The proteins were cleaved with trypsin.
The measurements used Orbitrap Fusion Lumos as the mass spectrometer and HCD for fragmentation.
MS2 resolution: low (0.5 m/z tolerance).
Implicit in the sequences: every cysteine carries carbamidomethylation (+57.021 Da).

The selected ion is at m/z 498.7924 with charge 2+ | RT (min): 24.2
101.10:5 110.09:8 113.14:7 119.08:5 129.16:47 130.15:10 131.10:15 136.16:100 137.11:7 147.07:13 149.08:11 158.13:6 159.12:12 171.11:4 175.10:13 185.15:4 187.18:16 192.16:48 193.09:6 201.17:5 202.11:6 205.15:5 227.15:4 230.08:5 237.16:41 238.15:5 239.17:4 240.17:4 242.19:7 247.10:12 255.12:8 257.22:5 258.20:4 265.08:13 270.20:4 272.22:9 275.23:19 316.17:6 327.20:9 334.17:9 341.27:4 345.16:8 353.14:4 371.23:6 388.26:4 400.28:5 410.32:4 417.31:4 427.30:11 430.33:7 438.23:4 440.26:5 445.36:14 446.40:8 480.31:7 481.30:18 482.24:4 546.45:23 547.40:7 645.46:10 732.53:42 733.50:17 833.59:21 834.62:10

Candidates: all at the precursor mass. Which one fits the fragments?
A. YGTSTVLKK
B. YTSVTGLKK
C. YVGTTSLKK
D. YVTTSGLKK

B, which is YTSVTGLKK. Match counts for b and y ions: 5 for A, 10 for B, 6 for C and 6 for D.

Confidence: 0.99
Ion assignments: y1+ +K at 147.07; y2+ +K at 275.23; y3+ +L at 388.26; y4+ +G at 445.36; y5+ +T at 546.45; y6+ +V at 645.46; y7+ +S at 732.53; y8+ +T at 833.59; b2+ +YT at 265.08; y1-H2O+ at 129.16; y2-H2O+ at 257.22; y3-NH3+ at 371.23; y4-H2O+ at 427.30; b2-H2O+ at 247.10; b3-H2O+ at 334.17; a2+ at 237.16; y5+ 13C at 547.40; y7+ 13C at 733.50; y8+ 13C at 834.62